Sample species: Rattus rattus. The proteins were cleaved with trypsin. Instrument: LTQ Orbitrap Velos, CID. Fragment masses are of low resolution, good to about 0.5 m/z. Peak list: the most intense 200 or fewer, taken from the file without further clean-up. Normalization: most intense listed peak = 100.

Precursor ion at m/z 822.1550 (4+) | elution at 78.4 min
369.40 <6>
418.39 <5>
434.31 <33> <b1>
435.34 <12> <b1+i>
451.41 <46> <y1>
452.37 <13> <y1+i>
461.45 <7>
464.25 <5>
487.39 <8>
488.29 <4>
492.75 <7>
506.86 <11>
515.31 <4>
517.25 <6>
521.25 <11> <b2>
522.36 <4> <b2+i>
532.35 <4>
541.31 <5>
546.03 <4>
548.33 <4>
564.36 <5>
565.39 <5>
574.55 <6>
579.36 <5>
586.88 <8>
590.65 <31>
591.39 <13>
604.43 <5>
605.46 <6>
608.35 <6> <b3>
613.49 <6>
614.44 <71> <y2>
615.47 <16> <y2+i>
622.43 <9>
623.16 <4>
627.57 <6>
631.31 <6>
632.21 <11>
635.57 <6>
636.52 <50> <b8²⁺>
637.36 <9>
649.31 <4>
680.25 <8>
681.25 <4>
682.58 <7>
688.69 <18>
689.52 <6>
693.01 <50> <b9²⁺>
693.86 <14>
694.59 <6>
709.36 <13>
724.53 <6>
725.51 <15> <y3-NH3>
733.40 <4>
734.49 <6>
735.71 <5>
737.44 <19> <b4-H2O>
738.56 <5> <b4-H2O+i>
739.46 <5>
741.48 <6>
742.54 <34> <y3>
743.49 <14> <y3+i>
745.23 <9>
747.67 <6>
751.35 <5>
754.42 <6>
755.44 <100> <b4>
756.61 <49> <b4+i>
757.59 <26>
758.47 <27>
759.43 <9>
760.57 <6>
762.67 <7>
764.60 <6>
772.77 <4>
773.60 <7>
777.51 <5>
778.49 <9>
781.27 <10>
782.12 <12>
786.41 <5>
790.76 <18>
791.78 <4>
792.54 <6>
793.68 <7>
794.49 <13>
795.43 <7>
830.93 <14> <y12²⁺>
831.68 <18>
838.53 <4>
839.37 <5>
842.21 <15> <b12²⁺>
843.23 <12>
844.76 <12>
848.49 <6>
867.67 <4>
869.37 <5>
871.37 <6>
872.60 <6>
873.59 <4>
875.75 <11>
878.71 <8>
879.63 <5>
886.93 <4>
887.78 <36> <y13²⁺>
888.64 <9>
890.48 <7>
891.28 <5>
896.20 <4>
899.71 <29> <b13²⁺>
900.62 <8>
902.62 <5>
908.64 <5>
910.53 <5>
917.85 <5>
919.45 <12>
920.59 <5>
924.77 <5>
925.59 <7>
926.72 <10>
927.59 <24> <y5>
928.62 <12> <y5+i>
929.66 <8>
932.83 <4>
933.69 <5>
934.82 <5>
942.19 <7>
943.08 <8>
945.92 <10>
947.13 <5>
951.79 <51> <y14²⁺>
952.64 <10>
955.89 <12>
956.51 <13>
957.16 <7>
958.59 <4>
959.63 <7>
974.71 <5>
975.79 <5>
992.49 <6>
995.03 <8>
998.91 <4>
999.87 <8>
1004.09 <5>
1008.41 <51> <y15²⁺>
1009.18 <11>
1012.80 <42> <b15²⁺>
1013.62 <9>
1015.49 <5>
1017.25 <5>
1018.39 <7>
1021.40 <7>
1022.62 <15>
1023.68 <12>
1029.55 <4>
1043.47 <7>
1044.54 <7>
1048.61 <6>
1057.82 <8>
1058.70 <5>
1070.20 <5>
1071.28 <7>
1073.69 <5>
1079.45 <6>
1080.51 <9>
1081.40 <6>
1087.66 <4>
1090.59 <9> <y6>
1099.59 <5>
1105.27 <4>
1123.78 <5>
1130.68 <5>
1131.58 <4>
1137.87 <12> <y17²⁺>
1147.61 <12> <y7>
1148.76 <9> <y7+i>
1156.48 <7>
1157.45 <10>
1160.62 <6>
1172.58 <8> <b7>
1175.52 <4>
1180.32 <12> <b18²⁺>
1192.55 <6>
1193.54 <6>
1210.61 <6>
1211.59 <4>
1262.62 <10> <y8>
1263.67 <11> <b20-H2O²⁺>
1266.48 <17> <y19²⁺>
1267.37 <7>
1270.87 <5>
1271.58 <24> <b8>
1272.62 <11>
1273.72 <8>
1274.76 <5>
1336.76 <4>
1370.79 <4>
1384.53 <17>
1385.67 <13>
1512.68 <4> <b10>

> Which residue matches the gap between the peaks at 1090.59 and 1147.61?
The spacing of 57.02 matches glycine (G), whose residue mass is 57.02.

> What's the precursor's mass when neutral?
Mass (neutral) 3284.591 Da, computed as (m/z − 1.00728) × 4.

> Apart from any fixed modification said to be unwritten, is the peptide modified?
Reportable modification: yes; an iTRAQ 8-plex tag on the N-terminus, oxidation on M4, carbamidomethylation on C6, carbamidomethylation on C7 and an iTRAQ 8-plex tag on K23.

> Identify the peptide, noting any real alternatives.
[+304.2054]-ESSM[+15.9949]PC[+57.0215]C[+57.0215]VLQLGDIIDGYNAQYK[+304.2054]
ID confidence: almost certain

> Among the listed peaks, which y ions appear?
y1, y2, y3, y5, y6, y7, y8, y12, y13, y14, y15, y17 and y19.